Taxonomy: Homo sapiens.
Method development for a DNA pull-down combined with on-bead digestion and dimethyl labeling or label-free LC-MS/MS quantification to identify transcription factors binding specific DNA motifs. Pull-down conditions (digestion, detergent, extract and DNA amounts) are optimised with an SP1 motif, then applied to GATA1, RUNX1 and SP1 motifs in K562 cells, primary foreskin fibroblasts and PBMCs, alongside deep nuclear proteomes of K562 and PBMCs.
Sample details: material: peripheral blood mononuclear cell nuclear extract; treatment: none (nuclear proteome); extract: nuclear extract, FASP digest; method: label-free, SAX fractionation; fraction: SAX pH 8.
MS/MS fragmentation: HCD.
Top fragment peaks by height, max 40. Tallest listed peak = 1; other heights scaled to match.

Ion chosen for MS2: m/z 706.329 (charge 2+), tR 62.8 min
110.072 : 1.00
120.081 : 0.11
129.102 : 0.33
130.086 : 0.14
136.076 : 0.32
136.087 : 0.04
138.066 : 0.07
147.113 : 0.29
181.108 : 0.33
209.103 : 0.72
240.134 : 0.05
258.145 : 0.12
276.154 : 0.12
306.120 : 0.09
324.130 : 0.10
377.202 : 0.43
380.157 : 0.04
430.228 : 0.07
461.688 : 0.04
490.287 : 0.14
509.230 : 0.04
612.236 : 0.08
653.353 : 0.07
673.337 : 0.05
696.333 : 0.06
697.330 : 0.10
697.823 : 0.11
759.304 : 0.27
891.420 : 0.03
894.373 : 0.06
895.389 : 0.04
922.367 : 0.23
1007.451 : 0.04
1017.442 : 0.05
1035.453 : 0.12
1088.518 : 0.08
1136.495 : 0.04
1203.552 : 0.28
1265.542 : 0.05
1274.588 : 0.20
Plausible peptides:
  HADSSNFYITEK [99%]
Mods: none | Calculated monoisotopic mass: 1410.6416 Da | Organism: Homo sapiens | Order taken from the database: S4-N6
What each peak is:
- 110.072: immonium H
- 209.103: b2
- 377.202: y3
- 129.102: y1-H2O
- 181.108: a2
- 136.076: immonium Y
- 147.113: y1
- 1203.552: y10
- 759.304: b7
- 922.367: b8
- 1274.588: y11
- 490.287: y4
- 130.086: y1-NH3
- 276.154: y2
- 1035.453: b9
- 258.145: y2-H2O
- 120.081: immonium F
- 324.130: b3
- 306.120: b3-H2O
- 1088.518: y9
- 612.236: b6
- 653.353: y5
- 894.373: a8
- 1265.542: b11
- 1017.442: b9-H2O
- 509.230: b9-H2O++
- 461.688: b8++
- 380.157: b7++
- 1136.495: b10
- 1007.451: a9